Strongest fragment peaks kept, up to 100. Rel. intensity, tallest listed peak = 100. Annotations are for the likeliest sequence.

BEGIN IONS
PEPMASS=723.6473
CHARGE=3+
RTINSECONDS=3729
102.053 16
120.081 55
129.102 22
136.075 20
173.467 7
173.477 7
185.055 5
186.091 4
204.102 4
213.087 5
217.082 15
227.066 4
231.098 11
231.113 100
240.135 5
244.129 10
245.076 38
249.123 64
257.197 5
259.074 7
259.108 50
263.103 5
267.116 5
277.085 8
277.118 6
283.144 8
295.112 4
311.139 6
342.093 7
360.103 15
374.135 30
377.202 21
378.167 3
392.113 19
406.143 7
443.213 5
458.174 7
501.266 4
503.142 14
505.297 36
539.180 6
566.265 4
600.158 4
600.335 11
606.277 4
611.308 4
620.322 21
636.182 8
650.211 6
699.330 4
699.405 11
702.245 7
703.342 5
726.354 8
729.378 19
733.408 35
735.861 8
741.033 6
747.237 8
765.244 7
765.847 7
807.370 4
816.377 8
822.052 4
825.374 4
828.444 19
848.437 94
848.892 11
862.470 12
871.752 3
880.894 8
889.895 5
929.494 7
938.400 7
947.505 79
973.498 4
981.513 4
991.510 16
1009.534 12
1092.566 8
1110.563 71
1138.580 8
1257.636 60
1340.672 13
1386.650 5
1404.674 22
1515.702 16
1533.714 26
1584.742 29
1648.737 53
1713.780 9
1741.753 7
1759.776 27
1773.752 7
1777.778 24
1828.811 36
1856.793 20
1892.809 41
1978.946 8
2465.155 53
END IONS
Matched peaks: a1 at 102.05, imm. F at 120.08, imm. Y at 136.08, internal-DE-CO at 217.08, internal-DE-H2O at 227.07, y2-H2O at 231.10, internal-DK at 244.13, internal-DE at 245.08, a2 at 249.12, internal-KK at 257.20, internal-EM[Oxidation]-H2O at 259.07, b2-H2O at 259.11, internal-FD at 263.10, internal-M[Oxidation]F-CO at 267.12, internal-EM[Oxidation] at 277.09, b2 at 277.12, internal-FY-CO at 283.14, internal-M[Oxidation]F at 295.11, internal-FY at 311.14, internal-DED-H2O at 342.09, internal-DED at 360.10, b3-H2O at 374.14, y3 at 377.20, internal-YVD at 378.17, internal-DEM[Oxidation] at 392.11, internal-VDLD at 443.21, internal-M[Oxidation]FY at 458.17, internal-DKKE at 501.27, y4 at 505.30, internal-DEM[Oxidation]F at 539.18, y5 at 620.32, y6 at 733.41, y7 at 848.44, y8-H2O at 929.49, y15-NH3^2 at 938.40, y8 at 947.51, y9-H2O at 1092.57, y9 at 1110.56, y10 at 1257.64, y11-CH4SO at 1340.67, y11-H2O at 1386.65, y11 at 1404.67, y12-H2O at 1515.70, y12 at 1533.71, y13-CH4SO at 1584.74, y13 at 1648.74, y14-CH4SO at 1713.78, y14-H2O at 1759.78, y14 at 1777.78, y15-CH4SO at 1828.81, y15 at 1892.81
Putative peptide: EFDEDEM[Oxidation]FYVDLDKKET (confidence 99%)
Formula: C95H137N19O37S | Mass error: +2.6 ppm | Matched intensity: 69% | Protein: HLA class II histocompatibility antigen, DP alpha 1 chain (HLA-DPA1, P20036) | Position in protein: 56-72 | Protein's organism: Homo sapiens | Residues the ladder does not order: E1-F2, K15-T17

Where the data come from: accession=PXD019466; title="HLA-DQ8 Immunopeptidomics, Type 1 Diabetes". Sample species: Homo sapiens. Protease: none. The instrument in this experiment was Orbitrap Fusion.